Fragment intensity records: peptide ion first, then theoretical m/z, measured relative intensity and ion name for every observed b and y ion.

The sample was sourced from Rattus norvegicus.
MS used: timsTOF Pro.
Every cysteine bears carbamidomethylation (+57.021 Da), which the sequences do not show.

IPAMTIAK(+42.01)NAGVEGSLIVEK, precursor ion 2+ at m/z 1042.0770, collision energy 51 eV
276.16/372 [y_2] 282.18/263 [b_3] 375.22/772 [y_3] 413.22/818 [b_4] 488.31/418 [y_4] 514.27/400 [b_5] 601.39/381 [y_5] 627.35/681 [b_6]
688.42/381 [y_6] 698.39/518 [b_7] 745.45/836 [y_7] 868.50/999 [b_8] 874.49/981 [y_8] 973.56/118 [y_9] 982.54/309 [b_9] 1030.58/336 [y_10]
1053.58/618 [b_10] 1101.61/454 [y_11] 1110.60/272 [b_11] 1209.67/363 [b_12] 1215.66/726 [y_12] 1385.76/518 [y_13] 1456.80/381 [y_14] 1569.88/318 [y_15]
1595.85/200 [b_16] 1670.93/490 [y_16]

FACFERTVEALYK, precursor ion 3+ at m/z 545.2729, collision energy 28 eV
310.18/452 [y_2] 494.30/290 [y_4] 554.80/251 [y_9++] 606.28/257 [b_10++] 623.34/413 [y_5] 628.34/553 [y_10++] 708.35/999 [y_11++] 722.41/212 [y_6]
743.87/725 [y_12++] 744.35/619 [b_12++] 912.40/173 [b_7]

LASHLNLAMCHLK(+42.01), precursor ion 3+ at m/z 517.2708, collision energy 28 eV
302.21/685 [y_2] 318.68/974 [b_6++] 365.67/627 [y_5++] 375.22/801 [b_7++] 409.22/421 [b_4] 410.74/917 [b_8++] 439.27/719 [y_3] 522.30/784 [b_5]
599.30/818 [y_4] 624.80/809 [b_11++] 636.35/999 [b_6] 639.83/603 [y_10++] 683.34/859 [y_11++] 718.86/660 [y_12++] 730.34/578 [y_5] 749.43/660 [b_7]
801.37/809 [y_6] 820.47/388 [b_8] 914.46/438 [y_7] 1028.50/314 [y_8] 1141.59/405 [y_9]

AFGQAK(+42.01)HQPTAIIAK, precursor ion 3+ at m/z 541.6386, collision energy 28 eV
219.11/49 [b_2] 276.13/68 [b_3] 331.23/91 [y_3] 357.23/72 [y_7++] 404.19/55 [b_4] 444.32/64 [y_4] 455.73/130 [b_8++] 475.23/52 [b_5]
489.79/114 [y_9++] 515.36/66 [y_5] 554.78/88 [b_10++] 574.84/378 [y_10++] 590.30/99 [b_11++] 610.36/130 [y_11++] 616.40/76 [y_6] 645.34/90 [b_6]
646.84/68 [b_12++] 674.39/94 [y_12++] 702.90/999 [y_13++] 703.38/151 [b_13++] 713.46/324 [y_7] 776.44/167 [y_14++] 782.39/90 [b_7] 841.51/93 [y_8]
910.45/148 [b_8] 978.57/69 [y_9] 1108.55/49 [b_10] 1219.72/37 [y_11] 1292.67/20 [b_12]

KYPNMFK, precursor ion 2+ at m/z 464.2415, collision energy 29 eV
292.17/552 [b_2] 294.18/331 [y_2] 425.22/452 [y_3] 539.26/389 [y_4] 634.30/263 [b_5] 636.32/999 [y_5] 781.37/389 [b_6] 799.38/815 [y_6]

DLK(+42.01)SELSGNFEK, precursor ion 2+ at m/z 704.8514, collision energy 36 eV
229.12/73 [b_2] 276.16/84 [y_2] 399.22/709 [b_3] 423.22/211 [y_3] 486.26/73 [b_4] 537.27/14 [y_4] 594.29/171 [y_5] 615.30/133 [b_5]
681.32/536 [y_6] 728.38/108 [b_6] 794.40/408 [y_7] 815.41/43 [b_7] 923.45/246 [y_8] 1010.48/999 [y_9] 1180.58/128 [y_10]

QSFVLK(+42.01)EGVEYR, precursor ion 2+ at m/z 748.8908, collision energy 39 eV
338.18/187 [y_2] 363.17/400 [b_3] 462.23/417 [b_4] 467.22/165 [y_3] 566.29/291 [y_4] 575.32/313 [b_5] 623.31/725 [y_5] 745.42/221 [b_6]
752.36/973 [y_6] 874.47/226 [b_7] 922.46/999 [y_7] 1030.56/304 [b_9] 1035.55/882 [y_8] 1134.62/339 [y_9] 1159.60/204 [b_10] 1281.68/230 [y_10]
1368.72/248 [y_11]

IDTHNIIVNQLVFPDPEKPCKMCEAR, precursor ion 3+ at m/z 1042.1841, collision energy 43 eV
467.22/450 [b_4] 581.27/649 [b_5] 590.28/490 [y_9++] 694.35/410 [b_6] 703.32/819 [y_11++] 807.44/120 [b_7] 809.36/999 [y_13++] 860.46/90 [b_15++]
882.90/859 [y_14++] 906.50/470 [b_8] 1020.55/769 [b_9] 1037.55/320 [b_18++] 1051.45/569 [y_8] 1110.02/569 [y_18++]

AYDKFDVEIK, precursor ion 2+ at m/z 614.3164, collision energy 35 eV
260.20/999 [y_2] 350.13/643 [b_3] 389.24/643 [y_3] 488.31/325 [y_4] 603.33/500 [y_5] 625.30/560 [b_5] 740.33/545 [b_6] 750.40/560 [y_6]
839.39/447 [b_7] 878.50/431 [y_7] 968.44/507 [b_8] 993.53/840 [y_8] 1081.52/500 [b_9] 1156.59/401 [y_9]

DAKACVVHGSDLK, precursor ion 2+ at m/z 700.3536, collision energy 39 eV
260.20/850 [y_2] 386.20/831 [b_4] 462.26/607 [y_4] 519.28/999 [y_5] 645.30/887 [b_6] 656.34/775 [y_6] 744.37/252 [b_7] 755.40/560 [y_7]
854.47/598 [y_8] 1014.50/495 [y_9] 1025.48/308 [b_10] 1085.54/495 [y_10] 1140.51/551 [b_11]

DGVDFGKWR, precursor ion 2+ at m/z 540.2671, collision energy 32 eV
272.12/467 [b_3] 361.20/99 [y_2] 387.15/302 [b_4] 489.29/214 [y_3] 534.22/313 [b_5] 546.31/604 [y_4] 591.24/533 [b_6] 693.38/884 [y_5]
719.34/472 [b_7] 808.41/999 [y_6] 905.42/307 [b_8] 907.48/423 [y_7] 964.50/137 [y_8]

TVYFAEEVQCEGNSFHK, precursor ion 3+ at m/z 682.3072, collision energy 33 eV
201.12/451 [b_2] 364.19/339 [b_3] 431.24/372 [y_3] 511.26/401 [b_4] 518.27/390 [y_4] 553.74/531 [y_9++] 582.29/164 [b_5] 632.32/576 [y_5]
667.79/440 [y_11++] 689.34/339 [y_6] 711.33/406 [b_6] 732.31/649 [y_12++] 767.83/971 [y_13++] 818.38/384 [y_7] 840.38/237 [b_7] 841.37/333 [y_14++]
922.90/999 [y_15++] 939.45/56 [b_8] 978.41/203 [y_8] 1106.47/288 [y_9] 1205.54/68 [y_10] 1334.58/141 [y_11]

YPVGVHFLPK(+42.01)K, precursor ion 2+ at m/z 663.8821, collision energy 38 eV
261.12/293 [b_2] 317.22/276 [y_2] 360.19/138 [b_3] 414.27/999 [y_3] 417.21/297 [b_4] 516.28/209 [b_5] 527.36/389 [y_4] 653.34/155 [b_6]
674.42/59 [y_5] 800.41/309 [b_7] 811.48/180 [y_6] 910.55/238 [y_7] 913.49/330 [b_8] 967.57/184 [y_8] 1010.55/247 [b_9] 1066.64/263 [y_9]
1163.69/242 [y_10] 1180.65/184 [b_10]

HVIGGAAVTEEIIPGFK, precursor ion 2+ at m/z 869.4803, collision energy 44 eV
237.13/367 [b_2] 294.18/281 [y_2] 350.22/300 [b_3] 351.20/313 [y_3] 407.24/225 [b_4] 448.26/999 [y_4] 464.26/266 [b_5] 535.30/164 [b_6]
561.34/196 [y_5] 606.34/250 [b_7] 674.42/158 [y_6] 705.40/136 [b_8] 803.47/158 [y_7] 806.45/60 [b_9] 932.51/326 [y_8] 935.49/28 [b_10]
1033.56/348 [y_9] 1064.54/196 [b_11] 1132.62/142 [y_10] 1177.62/228 [b_12] 1274.70/174 [y_12] 1290.71/281 [b_13] 1331.72/136 [y_13] 1388.74/117 [y_14]
1501.83/79 [y_15] 1591.85/161 [b_16]